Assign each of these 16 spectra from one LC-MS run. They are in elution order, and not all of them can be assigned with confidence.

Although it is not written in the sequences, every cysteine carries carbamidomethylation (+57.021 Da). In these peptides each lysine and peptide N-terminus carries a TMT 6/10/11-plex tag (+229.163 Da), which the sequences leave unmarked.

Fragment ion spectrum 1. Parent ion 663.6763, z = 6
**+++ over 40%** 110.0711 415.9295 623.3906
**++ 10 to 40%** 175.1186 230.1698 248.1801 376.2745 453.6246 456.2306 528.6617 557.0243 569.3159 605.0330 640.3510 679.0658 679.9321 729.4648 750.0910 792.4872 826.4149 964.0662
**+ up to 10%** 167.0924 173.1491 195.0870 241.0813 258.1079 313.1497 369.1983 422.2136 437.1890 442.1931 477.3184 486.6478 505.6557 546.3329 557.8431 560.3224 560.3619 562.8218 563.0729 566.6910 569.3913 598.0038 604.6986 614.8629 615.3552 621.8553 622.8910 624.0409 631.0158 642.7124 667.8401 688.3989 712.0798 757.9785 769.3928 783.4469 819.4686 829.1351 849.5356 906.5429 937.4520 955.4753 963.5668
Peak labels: 110.07 = imm H, 167.09 = int(GH-CO), 175.12 = y1, 195.09 = int(GH), 230.17 = intact tag, 258.11 = int(QE), 313.15 = int(PSQ), 369.20 = y3, 415.93 = b5 3+, 422.21 = int(HANV), 442.19 = int(PSQE), 453.62 = b6 3+, 456.23 = y4, 486.65 = b7 3+, 505.66 = b8 3+, 569.32 = y5, 623.39 = b5 2+, 640.35 = y6, 679.93 = b6 2+, 729.46 = b7 2+, 757.98 = b8 2+, 769.39 = y7, 792.49 = b9-H3PO4 2+, 826.41 = y8, 906.54 = b11-H3PO4 2+, 937.45 = y9-NH3, 963.57 = b13-H3PO4 2+, 964.07 = b13-H3PO4 2+ M+1
Call: KKGEDLVGS(+79.97)LN(+0.98)GGHANVHPSQEQGEALSGHR [85%]
Cleavages seen: 11 of 30; Organism: Homo sapiens; Precursor neutral mass: 3976.014 Da

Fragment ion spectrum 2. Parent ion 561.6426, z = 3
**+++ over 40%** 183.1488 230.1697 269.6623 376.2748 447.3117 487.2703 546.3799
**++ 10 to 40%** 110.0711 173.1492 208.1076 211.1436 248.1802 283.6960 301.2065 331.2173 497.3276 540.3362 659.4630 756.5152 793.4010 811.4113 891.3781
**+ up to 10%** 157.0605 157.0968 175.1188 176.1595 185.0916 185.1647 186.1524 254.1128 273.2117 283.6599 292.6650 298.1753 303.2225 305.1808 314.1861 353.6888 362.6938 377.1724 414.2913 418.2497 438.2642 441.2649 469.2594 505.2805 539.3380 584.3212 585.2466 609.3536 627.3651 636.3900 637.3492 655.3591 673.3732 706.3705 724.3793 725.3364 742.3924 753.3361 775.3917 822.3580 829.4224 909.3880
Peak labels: 157.10 = int(SP-CO), 183.15 = int(PL-CO), 185.09 = int(SP), 211.14 = int(PL), 230.17 = intact tag, 298.18 = int(SPL), 303.22 = a1, 331.22 = b1, 376.27 = y1, 418.25 = b2, 447.31 = y2, 487.27 = b3-H3PO4, 546.38 = y3, 584.32 = b4-H3PO4, 585.25 = b3, 655.36 = b5-H3PO4, 659.46 = y4, 725.34 = a5, 742.39 = b6-H3PO4, 753.34 = b5, 756.52 = y5, 822.36 = b6-H2O, 829.42 = b7-H3PO4, 909.39 = b7-H2O
Call: TSS(+79.97)PASSPLVAK [95%]
Cleavages seen: 9 of 11; Organism: Homo sapiens; Precursor neutral mass: 1681.906 Da

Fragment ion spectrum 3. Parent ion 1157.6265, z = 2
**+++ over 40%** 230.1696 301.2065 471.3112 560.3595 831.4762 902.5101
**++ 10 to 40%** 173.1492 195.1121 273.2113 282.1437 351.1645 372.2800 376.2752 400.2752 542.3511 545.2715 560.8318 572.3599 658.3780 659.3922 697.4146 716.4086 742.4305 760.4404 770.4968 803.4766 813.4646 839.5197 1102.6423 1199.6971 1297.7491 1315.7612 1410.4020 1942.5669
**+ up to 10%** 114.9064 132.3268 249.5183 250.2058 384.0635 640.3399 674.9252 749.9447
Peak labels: 195.11 = int(PP), 230.17 = intact tag, 273.21 = a1, 282.14 = int(PPS), 301.21 = b1, 372.28 = a2, 376.28 = y1, 400.28 = b2, 471.31 = b3, 542.35 = y3-H2O, 560.36 = y3, 560.83 = y9-H3PO4 2+, 572.36 = b4, 659.39 = b5, 742.43 = b6-H2O, 760.44 = b6, 770.50 = y5, 803.48 = a7, 813.46 = b7-H2O, 831.48 = b7, 839.52 = y6-H3PO4, 902.51 = b8
Call: AVATSTAAPPPPSS(+79.97)PLPSK [95%]
Cleavages seen: 11 of 18; Organism: Homo sapiens; Precursor neutral mass: 2313.238 Da

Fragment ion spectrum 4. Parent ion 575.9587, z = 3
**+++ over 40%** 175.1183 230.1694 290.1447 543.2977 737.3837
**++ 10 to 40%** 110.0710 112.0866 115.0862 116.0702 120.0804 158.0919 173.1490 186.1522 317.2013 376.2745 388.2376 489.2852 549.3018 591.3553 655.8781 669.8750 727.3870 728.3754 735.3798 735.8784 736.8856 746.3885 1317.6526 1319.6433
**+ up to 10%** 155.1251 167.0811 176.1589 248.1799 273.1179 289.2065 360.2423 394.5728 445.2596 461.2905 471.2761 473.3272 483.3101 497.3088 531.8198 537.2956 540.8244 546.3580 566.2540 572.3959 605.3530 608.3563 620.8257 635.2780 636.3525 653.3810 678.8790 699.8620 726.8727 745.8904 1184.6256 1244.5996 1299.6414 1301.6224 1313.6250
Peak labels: 112.09 = imm R-NH3, 120.08 = imm F, 158.09 = y1-NH3, 175.12 = y1, 230.17 = intact tag, 273.12 = y2-NH3, 289.21 = a1, 290.14 = y2, 317.20 = b1, 360.24 = a2, 388.24 = b2, 461.29 = a3, 471.28 = b3-H2O, 489.29 = b3, 497.31 = b5 2+, 531.82 = b6-H3PO4 2+, 543.30 = precursor-H3PO4 3+, 566.25 = y4, 605.35 = b7-H3PO4 2+, 608.36 = a4, 620.83 = y8-H3PO4 2+, 635.28 = y5-H3PO4, 636.35 = b4, 669.88 = b8-H3PO4 2+, 727.39 = b9-H3PO4 2+
Call: SATFKS(+79.97)FEDR [99%]
Cleavages seen: 8 of 9; Organism: Homo sapiens; Precursor neutral mass: 1724.854 Da

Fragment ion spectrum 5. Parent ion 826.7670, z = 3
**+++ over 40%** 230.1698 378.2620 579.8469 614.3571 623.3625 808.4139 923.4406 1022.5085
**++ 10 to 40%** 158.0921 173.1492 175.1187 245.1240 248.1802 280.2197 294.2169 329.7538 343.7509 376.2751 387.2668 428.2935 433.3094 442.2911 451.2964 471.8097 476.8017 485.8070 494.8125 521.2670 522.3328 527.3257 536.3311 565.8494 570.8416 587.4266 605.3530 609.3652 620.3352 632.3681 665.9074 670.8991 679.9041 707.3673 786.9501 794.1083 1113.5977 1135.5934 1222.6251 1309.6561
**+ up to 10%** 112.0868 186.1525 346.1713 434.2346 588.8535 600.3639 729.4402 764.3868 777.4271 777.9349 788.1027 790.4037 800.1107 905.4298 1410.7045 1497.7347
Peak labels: 112.09 = imm R-NH3, 158.09 = y1-NH3, 175.12 = y1, 230.17 = intact tag, 245.12 = y2-NH3, 294.22 = b1 2+, 343.75 = b2 2+, 346.17 = y3-NH3, 378.26 = b3-H3PO4 2+, 434.23 = y4, 442.29 = b4-H3PO4 2+, 485.81 = b5-H3PO4 2+, 521.27 = y5, 536.33 = b6-H3PO4 2+, 579.85 = b7-H3PO4 2+, 587.43 = b1, 620.34 = y6, 623.36 = b8-H3PO4 2+, 679.90 = b9-H3PO4 2+, 707.37 = y7, 729.44 = b10-H3PO4 2+, 786.95 = b11-H3PO4 2+, 790.40 = y8-H2O, 794.11 = precursor-H3PO4 3+, 808.41 = y8, 905.43 = y9-H2O, 923.44 = y9, 1022.51 = y10, 1135.59 = y11, 1222.63 = y12, 1309.66 = y13, 1410.70 = y14, 1497.73 = y15
Call: KVS(+79.97)QSTSSLVDTSVSATSR [75%]; alternatively KVSQS(+79.97)TSSLVDTSVSATSR [20%]
Organism: Homo sapiens; Precursor neutral mass: 2477.279 Da

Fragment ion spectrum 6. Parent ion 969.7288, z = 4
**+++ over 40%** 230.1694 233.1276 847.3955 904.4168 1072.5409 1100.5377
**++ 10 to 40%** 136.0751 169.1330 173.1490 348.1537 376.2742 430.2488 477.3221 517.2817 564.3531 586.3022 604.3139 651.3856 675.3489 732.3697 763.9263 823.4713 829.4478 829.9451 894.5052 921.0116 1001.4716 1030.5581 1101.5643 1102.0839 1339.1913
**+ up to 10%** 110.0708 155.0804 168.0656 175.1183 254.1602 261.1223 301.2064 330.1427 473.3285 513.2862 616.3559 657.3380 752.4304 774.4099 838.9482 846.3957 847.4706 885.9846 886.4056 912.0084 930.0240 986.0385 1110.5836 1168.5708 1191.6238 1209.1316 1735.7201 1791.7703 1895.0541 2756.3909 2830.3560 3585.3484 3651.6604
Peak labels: 136.08 = imm Y, 155.08 = int(GP), 230.17 = intact tag, 233.13 = int(PY-CO), 254.16 = int(PR), 261.12 = int(PY), 301.21 = b1, 330.14 = int(PYS-H2O), 348.15 = int(PYS), 376.27 = y1, 430.25 = b2, 477.32 = y2, 517.28 = b3, 564.35 = y3, 586.30 = b4-H2O, 604.31 = b4, 651.39 = y4, 657.34 = b5-H2O, 675.35 = b5, 732.37 = b6, 752.43 = y5, 763.93 = y13-H3PO4 2+, 823.47 = y6, 829.45 = y14-H3PO4 2+, 829.95 = y14-H3PO4 2+ M+1, 847.40 = b7, 885.98 = y15-H3PO4 2+, 886.41 = b8-H2O, 894.51 = y7, 904.42 = b8, 986.04 = y17-H3PO4 2+, 1001.47 = b9, 1072.54 = a10, 1100.54 = b10, 1209.13 = y22-H3PO4 2+, 1339.19 = y24-H3PO4 2+
Call: AESSAGDGPVPYSQGSSSLIMPRPNS(+79.97)VAATSSTK picked at isotope +1 [99%]
Cleavages seen: 17 of 33; Organism: Homo sapiens; Precursor neutral mass: 3874.886 Da (M+1 peak)

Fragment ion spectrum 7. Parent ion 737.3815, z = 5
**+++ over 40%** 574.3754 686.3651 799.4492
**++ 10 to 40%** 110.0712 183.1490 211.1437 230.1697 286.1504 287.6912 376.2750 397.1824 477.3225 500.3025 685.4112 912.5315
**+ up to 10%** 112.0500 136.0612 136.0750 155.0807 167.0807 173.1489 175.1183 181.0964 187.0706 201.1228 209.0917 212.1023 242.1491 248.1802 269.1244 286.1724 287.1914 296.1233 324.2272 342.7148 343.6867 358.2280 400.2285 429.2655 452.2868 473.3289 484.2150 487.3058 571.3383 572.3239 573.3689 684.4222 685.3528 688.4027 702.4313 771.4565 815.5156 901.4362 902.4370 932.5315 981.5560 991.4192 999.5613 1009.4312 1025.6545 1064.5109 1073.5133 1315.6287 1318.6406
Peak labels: 110.07 = imm H, 155.08 = int(PG), 183.15 = int(PL-CO), 187.07 = int(AD), 201.12 = int(LS), 211.14 = int(PL), 212.10 = int(PGG), 230.17 = intact tag, 242.15 = int(LQ), 269.12 = int(PGGG), 287.19 = b1, 287.69 = y3 2+, 324.23 = int(PLL), 342.71 = y4-H2O 2+, 358.23 = b2, 376.28 = y1, 397.18 = int(PGGGQ), 429.27 = b3, 452.29 = int(QPLL), 477.32 = y2, 500.30 = b4, 571.34 = b5, 574.38 = y3, 684.42 = y4-H2O, 685.41 = y4-NH3, 686.37 = b6, 702.43 = y4, 771.46 = a7, 799.45 = b7, 815.52 = y5, 912.53 = b8, 981.56 = b9-H2O, 999.56 = b9, 1025.65 = y7
Call: GAAAADLLSSS(+79.97)PESQHGGTQSPGGGQPLLQPTK [45%]; alternatively GAAAADLLSSSPESQHGGTQS(+79.97)PGGGQPLLQPTK [30%]; alternatively GAAAADLLSS(+79.97)SPESQHGGTQSPGGGQPLLQPTK [5%]; alternatively GAAAADLLSSSPES(+79.97)QHGGTQSPGGGQPLLQPTK [5%]
Organism: Homo sapiens; Precursor neutral mass: 3681.871 Da

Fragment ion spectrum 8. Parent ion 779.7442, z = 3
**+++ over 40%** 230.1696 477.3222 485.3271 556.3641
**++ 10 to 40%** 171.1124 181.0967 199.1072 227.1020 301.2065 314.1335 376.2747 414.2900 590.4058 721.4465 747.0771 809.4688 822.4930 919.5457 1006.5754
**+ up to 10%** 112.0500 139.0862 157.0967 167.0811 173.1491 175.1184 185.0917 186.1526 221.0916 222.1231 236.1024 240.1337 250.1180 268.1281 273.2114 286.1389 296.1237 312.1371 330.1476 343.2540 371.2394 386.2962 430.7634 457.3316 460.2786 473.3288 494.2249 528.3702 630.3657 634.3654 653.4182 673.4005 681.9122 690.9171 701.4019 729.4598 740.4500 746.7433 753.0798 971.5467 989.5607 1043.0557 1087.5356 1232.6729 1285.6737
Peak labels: 157.10 = int(PS-CO), 167.08 = int(PS-H2O), 171.11 = int(PT-CO), 181.10 = int(PT-H2O), 185.09 = int(PS), 199.11 = int(PT), 227.10 = int(PE), 230.17 = intact tag, 240.13 = int(AAP), 268.13 = int(SPT-H2O), 273.21 = a1, 286.14 = int(SPT), 296.12 = int(PES-H2O), 301.21 = b1, 312.14 = int(PTM-H2O), 314.13 = int(PES), 330.15 = int(PTM), 376.27 = y1, 386.30 = a2, 414.29 = b2, 457.33 = a3, 460.28 = y6 2+, 477.32 = y2, 485.33 = b3, 528.37 = a4, 556.36 = b4, 590.41 = y3, 653.42 = b5, 721.45 = y4, 740.45 = b6, 747.08 = precursor-H3PO4 3+, 809.47 = b7-H3PO4, 822.49 = y5, 919.55 = y6, 1006.58 = y7, 1087.54 = b9-H2O, 1232.67 = y9
Call: ALAAPSS(+79.97)PTPESPTMLTK [95%]
Cleavages seen: 14 of 17; Organism: Homo sapiens; Precursor neutral mass: 2336.211 Da

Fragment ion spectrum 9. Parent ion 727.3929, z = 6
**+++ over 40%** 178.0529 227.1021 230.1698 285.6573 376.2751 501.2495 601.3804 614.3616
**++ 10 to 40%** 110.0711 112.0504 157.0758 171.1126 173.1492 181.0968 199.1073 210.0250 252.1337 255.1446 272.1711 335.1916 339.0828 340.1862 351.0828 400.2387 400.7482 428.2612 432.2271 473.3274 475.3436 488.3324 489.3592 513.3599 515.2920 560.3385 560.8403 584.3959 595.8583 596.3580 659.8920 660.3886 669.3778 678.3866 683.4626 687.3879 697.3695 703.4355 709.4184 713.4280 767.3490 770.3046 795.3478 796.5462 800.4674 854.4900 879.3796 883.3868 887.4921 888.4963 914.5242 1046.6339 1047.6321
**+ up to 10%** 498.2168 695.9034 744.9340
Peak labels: 230.17 = intact tag, 340.19 = int(PEL), 376.28 = y1, 432.23 = b2, 488.33 = y4 2+, 501.25 = b3-H3PO4, 601.38 = y6 2+, 697.37 = b5-H3PO4, 709.42 = y8 2+, 744.93 = y9 2+, 767.35 = a5, 795.35 = b5, 914.52 = y12 2+
Call: SDS(+79.97)PVPTAPTSGGPKPSTASAVPELATDPELEKK picked at isotope +1 [90%]
Cleavages seen: 8 of 33; Organism: Homo sapiens; Precursor neutral mass: 4358.314 Da (M+1 peak)

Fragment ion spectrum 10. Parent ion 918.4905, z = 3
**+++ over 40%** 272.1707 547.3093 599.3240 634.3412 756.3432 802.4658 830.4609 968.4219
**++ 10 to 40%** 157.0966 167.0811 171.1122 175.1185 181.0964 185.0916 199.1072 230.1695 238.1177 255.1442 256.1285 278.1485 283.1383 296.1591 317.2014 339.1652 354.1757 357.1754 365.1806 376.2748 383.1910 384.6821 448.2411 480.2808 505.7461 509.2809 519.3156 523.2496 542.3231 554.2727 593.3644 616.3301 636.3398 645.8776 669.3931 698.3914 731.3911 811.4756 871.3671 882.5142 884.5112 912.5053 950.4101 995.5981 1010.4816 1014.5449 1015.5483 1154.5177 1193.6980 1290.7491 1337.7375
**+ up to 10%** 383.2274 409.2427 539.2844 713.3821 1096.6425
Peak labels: 175.12 = y1, 230.17 = intact tag, 238.12 = int(SAP-H2O), 256.13 = int(SAP), 278.15 = int(PPT-H2O), 283.14 = int(PGGA), 296.16 = int(PPT), 317.20 = b1, 354.18 = int(PGGAA), 357.18 = int(PTSA), 383.19 = int(PPTS), 383.23 = int(PTLA), 384.68 = b5 2+, 409.24 = int(PPTL), 480.28 = int(PPTLA), 505.75 = b7 2+, 542.32 = b3-H3PO4, 554.27 = b8 2+, 593.36 = int(PPTLAL), 599.32 = y7, 645.88 = y14 2+, 698.39 = y8, 811.48 = y9, 882.51 = y10, 912.51 = b7-H3PO4, 995.60 = y11, 1010.48 = b7, 1096.64 = y12, 1193.70 = y13, 1290.75 = y14
Call: SRS(+79.97)GALEPPTSAPPTLALVPGGAAAR [95%]; alternatively S(+79.97)RSGALEPPTSAPPTLALVPGGAAAR [5%]
Cleavages seen: 13 of 25; Organism: Homo sapiens; Precursor neutral mass: 2752.450 Da

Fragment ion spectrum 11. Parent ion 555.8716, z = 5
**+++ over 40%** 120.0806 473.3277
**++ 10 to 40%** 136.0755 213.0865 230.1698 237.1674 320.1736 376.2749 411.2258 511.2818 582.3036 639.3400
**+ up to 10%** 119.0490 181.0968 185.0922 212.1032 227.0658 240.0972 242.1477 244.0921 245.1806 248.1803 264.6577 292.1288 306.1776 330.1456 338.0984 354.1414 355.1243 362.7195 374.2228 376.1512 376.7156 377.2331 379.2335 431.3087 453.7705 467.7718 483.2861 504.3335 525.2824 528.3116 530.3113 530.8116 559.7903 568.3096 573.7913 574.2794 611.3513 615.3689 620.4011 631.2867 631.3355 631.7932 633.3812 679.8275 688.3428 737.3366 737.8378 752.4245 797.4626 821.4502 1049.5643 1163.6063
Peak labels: 120.08 = imm F, 136.08 = imm Y, 185.09 = int(PD-CO), 212.10 = int(NP), 213.09 = int(PD), 230.17 = intact tag, 237.17 = y2 2+, 242.15 = int(QI), 244.09 = int(QD), 292.13 = int(YQ), 320.17 = b4 2+, 374.22 = b2, 376.15 = int(PDY), 376.27 = y1, 376.72 = b5 2+, 411.23 = b6-H3PO4 2+, 467.77 = b7-H3PO4 2+, 473.33 = y2, 483.29 = a3, 511.28 = b3, 525.28 = b8-H3PO4 2+, 582.30 = b9-H3PO4 2+, 620.40 = y3, 631.29 = b9 2+, 631.79 = b9 2+ M+1, 639.34 = b4, 688.34 = b11-H3PO4 2+, 737.34 = b11 2+, 737.84 = b11 2+ M+1, 752.42 = b5, 821.45 = b6-H3PO4, 1049.56 = b8-H3PO4, 1163.61 = b9-H3PO4
Call: GSHQIS(+79.97)LDNPDYQQDFFPK picked at isotope +1 [95%]
Cleavages seen: 9 of 18; Organism: Homo sapiens; Precursor neutral mass: 2774.322 Da (M+1 peak)

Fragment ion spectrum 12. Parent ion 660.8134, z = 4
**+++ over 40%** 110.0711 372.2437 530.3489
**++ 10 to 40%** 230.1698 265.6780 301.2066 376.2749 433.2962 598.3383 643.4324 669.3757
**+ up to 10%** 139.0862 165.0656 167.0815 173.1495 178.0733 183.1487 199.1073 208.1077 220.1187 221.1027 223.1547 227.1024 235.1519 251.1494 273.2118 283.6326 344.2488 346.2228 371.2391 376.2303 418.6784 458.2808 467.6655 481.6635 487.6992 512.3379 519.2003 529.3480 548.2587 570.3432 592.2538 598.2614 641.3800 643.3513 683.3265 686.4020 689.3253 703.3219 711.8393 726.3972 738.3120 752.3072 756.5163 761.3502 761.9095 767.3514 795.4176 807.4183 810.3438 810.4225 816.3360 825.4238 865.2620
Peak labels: 230.17 = intact tag, 265.68 = y3 2+, 376.27 = y1, 512.34 = y3-H2O, 530.35 = y3, 598.34 = b4-H3PO4, 643.43 = y4, 669.38 = b5-H3PO4, 756.52 = y5, 767.35 = b5
Call: VS(+79.97)SP(+15.99)APMEGGEEEEELLGPK picked at isotope +1 [15%]; alternatively VSS(+79.97)PAPM(+15.99)EGGEEEEELLGPK picked at isotope +1 [15%]
Precursor neutral mass: 2639.224 Da (M+1 peak)

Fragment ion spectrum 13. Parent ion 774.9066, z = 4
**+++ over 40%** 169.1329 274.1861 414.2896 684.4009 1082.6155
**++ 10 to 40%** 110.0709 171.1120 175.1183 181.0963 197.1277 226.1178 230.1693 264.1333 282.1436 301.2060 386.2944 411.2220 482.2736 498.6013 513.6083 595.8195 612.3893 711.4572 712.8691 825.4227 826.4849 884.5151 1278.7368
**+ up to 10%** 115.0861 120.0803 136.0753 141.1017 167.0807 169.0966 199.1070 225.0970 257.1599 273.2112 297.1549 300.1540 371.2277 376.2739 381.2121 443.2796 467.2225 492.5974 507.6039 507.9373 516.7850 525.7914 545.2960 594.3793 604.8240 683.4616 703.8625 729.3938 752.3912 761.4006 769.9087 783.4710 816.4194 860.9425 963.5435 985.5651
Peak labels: 110.07 = imm H, 120.08 = imm F, 141.10 = int(AP-CO), 169.10 = int(AP), 169.13 = int(PV-CO), 171.11 = int(PT-CO), 175.12 = y1, 181.10 = int(PT-H2O), 197.13 = int(PV), 199.11 = int(PT), 226.12 = int(PQ), 230.17 = intact tag, 257.16 = y2-NH3, 273.21 = a1, 274.19 = y2, 282.14 = int(PTT-H2O), 297.15 = int(PQA), 300.15 = int(PTT), 301.21 = b1, 386.29 = a2, 411.22 = int(PVVD), 414.29 = b2, 482.27 = b7 2+, 516.79 = b8-H3PO4 2+, 545.30 = b9-H3PO4 2+, 594.38 = b4-H2O, 595.82 = b10-H3PO4 2+, 612.39 = b4, 683.46 = a5, 684.40 = y6, 711.46 = b5, 712.87 = b12-H3PO4 2+, 761.40 = b13-H3PO4 2+, 783.47 = y7, 825.42 = b14-H3PO4 2+, 826.48 = b6, 860.94 = b15-H3PO4 2+, 884.52 = y8, 963.54 = b7, 985.57 = y9, 1082.62 = y10, 1278.74 = y12
Call: AIPTVN(+0.98)HS(+79.97)GTFSPQAPVPTTVPVVDVR [90%]
Cleavages seen: 14 of 26; Organism: Homo sapiens; Precursor neutral mass: 3095.597 Da

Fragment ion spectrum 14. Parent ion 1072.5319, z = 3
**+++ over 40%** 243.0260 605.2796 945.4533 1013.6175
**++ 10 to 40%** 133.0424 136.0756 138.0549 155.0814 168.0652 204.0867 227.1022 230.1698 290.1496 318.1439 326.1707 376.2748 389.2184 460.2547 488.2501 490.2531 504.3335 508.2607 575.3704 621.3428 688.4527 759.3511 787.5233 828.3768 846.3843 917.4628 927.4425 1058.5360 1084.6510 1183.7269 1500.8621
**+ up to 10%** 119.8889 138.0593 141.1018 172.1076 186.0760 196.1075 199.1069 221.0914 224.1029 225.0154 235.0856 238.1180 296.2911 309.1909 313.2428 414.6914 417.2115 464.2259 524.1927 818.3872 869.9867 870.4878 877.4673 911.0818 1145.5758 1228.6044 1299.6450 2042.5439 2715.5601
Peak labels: 133.04 = imm C(cam), 136.08 = imm Y, 155.08 = int(PG), 199.11 = int(PE-CO), 221.09 = int(GY), 227.10 = int(PE), 230.17 = intact tag, 318.14 = int(PGY), 326.17 = int(PEV), 376.27 = y1, 417.21 = int(PGYV), 488.25 = int(PGYVA), 490.25 = b2, 504.33 = y2, 575.37 = y3, 605.28 = b3, 688.45 = y4, 759.35 = b5, 787.52 = y5, 818.39 = a6, 828.38 = b6-H2O, 846.38 = b6, 917.46 = a7, 927.44 = b7-H2O, 945.45 = b7, 1013.62 = y7, 1058.54 = b8, 1084.65 = y8, 1145.58 = b9, 1183.73 = y9, 1228.60 = b10-H2O, 1299.65 = b11-H2O, 1500.86 = y12
Call: MEDPGSVLSTACGT(+79.97)PGYVAPEVLAQK [65%]; alternatively MEDPGSVLST(+79.97)ACGTPGYVAPEVLAQK [25%]
Organism: Homo sapiens; Precursor neutral mass: 3214.574 Da

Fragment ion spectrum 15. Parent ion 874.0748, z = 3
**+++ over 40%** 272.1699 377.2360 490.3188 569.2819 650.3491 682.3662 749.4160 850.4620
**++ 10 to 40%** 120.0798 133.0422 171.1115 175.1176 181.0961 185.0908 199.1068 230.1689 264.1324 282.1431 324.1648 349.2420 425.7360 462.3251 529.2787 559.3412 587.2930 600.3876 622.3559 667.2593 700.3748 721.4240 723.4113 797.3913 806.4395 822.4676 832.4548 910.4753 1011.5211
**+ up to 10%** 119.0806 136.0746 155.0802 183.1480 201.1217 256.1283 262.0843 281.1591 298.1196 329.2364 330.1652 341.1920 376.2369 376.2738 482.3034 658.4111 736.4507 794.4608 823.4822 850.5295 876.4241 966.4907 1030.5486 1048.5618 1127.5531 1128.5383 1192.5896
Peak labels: 120.08 = imm F, 133.04 = imm C(cam), 171.11 = int(TP-CO), 175.12 = y1, 181.10 = int(TP-H2O), 199.11 = int(TP), 201.12 = int(VT), 230.17 = intact tag, 262.08 = int(TC), 272.17 = y2, 330.17 = int(TID), 341.19 = y3-H3PO4, 349.24 = a1, 377.24 = b1, 462.33 = a2, 490.32 = b2, 569.28 = y5-H3PO4, 622.36 = a3, 650.35 = b3, 667.26 = y5, 682.37 = y6-H3PO4, 721.42 = a4, 749.42 = b4, 797.39 = y7-H3PO4, 822.47 = a5, 832.45 = b5-H2O, 850.46 = b5, 910.48 = y8-H3PO4, 1011.52 = y9-H3PO4, 1030.55 = b7-H2O, 1048.56 = b7
Call: FICVTPTTCSNTIDLPMS(+79.97)PR picked at isotope +1 [98%]
Cleavages seen: 9 of 19; Organism: Homo sapiens; Precursor neutral mass: 2619.203 Da (M+1 peak)

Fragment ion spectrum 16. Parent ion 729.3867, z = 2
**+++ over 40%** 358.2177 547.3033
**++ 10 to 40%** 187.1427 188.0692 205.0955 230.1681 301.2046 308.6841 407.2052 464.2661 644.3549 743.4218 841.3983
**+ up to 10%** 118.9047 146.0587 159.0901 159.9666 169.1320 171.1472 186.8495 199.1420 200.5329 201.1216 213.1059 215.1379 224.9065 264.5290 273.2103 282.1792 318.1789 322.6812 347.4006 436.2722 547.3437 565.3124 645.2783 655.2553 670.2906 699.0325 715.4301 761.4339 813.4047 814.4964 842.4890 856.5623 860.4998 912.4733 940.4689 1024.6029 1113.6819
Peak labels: 159.09 = imm W, 171.15 = int(VV-CO), 187.14 = int(TL-CO), 199.14 = int(VV), 201.12 = int(VT), 205.10 = y1, 215.14 = int(TL), 230.17 = intact tag, 273.21 = a1, 301.20 = b1, 318.18 = y2, 436.27 = a2, 464.27 = b2, 547.30 = b3-H3PO4, 644.35 = b4-H3PO4, 645.28 = b3, 743.42 = b5-H3PO4, 813.40 = a5, 841.40 = b5, 842.49 = b6-H3PO4, 912.47 = a6, 940.47 = b6
Call: AYT(+79.97)PVVVTLW [99%]
Cleavages seen: 7 of 9; Organism: Homo sapiens; Precursor neutral mass: 1456.759 Da

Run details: Origin (species): Homo sapiens. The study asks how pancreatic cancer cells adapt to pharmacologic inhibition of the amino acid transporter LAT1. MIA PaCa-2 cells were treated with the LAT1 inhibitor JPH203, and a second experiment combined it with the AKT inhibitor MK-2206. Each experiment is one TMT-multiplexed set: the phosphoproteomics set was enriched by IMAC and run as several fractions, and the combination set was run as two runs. Digestion of the proteins employed trypsin. Mass spectrometer used: Q Exactive.